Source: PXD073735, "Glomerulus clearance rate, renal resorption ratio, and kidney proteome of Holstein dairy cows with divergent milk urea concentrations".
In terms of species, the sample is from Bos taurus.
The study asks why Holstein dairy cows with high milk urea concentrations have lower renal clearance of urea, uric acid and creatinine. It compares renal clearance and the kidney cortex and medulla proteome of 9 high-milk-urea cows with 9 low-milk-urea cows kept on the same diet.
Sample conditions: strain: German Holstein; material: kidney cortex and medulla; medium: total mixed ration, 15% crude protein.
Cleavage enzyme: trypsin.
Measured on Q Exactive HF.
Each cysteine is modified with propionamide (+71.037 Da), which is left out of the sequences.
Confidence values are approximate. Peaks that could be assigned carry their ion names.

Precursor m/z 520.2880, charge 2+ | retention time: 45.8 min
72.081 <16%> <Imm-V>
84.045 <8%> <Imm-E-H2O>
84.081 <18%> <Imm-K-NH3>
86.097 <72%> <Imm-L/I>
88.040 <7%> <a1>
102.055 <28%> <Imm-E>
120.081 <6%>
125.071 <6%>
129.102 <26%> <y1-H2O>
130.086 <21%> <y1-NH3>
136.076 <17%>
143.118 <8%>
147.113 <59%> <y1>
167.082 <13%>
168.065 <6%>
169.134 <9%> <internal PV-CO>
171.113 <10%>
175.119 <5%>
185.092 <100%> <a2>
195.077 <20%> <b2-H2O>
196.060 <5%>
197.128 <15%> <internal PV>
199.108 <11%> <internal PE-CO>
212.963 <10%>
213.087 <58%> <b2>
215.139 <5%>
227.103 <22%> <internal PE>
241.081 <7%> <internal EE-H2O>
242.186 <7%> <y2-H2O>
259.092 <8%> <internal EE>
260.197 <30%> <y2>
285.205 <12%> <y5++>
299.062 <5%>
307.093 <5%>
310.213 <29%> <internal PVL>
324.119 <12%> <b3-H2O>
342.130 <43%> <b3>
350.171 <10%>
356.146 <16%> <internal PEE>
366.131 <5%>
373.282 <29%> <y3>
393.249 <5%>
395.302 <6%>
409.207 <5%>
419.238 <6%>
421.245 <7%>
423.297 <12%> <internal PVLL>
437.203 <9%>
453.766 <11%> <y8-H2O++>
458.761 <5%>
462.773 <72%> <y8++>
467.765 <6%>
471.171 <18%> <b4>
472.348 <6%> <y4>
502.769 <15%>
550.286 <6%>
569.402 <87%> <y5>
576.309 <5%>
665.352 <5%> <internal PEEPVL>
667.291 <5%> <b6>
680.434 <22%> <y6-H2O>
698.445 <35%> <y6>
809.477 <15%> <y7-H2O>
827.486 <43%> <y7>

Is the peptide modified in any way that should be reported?
None to report.

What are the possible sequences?
  DPEEPVLLK | secure

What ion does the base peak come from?
m/z 185.092 is identified as a2, representing the first 2 residues (DP), charge 1+, minus CO.

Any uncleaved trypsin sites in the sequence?
It has none.